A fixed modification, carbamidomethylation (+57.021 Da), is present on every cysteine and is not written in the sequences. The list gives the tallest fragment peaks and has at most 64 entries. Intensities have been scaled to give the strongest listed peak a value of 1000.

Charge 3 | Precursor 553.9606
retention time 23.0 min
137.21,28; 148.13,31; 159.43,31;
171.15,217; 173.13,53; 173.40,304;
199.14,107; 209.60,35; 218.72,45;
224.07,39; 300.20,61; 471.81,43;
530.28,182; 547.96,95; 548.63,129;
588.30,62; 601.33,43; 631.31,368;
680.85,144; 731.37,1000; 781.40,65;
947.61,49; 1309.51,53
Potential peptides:
1. VVTVSDGVVAGTREDR (highly likely)
Modifications: none
Bonds covered: 4 of 15
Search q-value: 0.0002
Protein match: Molybdopterin adenylyltransferase (mog, A0A0D8FT89)
Residues: 6-21
Measured neutral mass: 1658.860 Da
Residues whose order the peaks leave open: S5-D6, G7-R16
Explained peaks: 530.28 is y10++, 631.31 is y12++, 680.85 is y13++, 731.37 is y14++, 199.14 is b2, 300.20 is b3, 601.33 is b6, 171.15 is a2, 547.96 is prec-H2O+++

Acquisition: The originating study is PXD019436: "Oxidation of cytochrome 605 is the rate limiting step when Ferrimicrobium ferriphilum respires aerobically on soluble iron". Origin (species): Ferrimicrobium acidiphilum DSM 19497. Sample details: run type: fraction series; strain: DSM 19497; material: cells; fraction: basic reverse phase fraction 07. Enzyme used for proteolysis: trypsin. The fragmentation method was HCD, and the measurements were made on Orbitrap Fusion.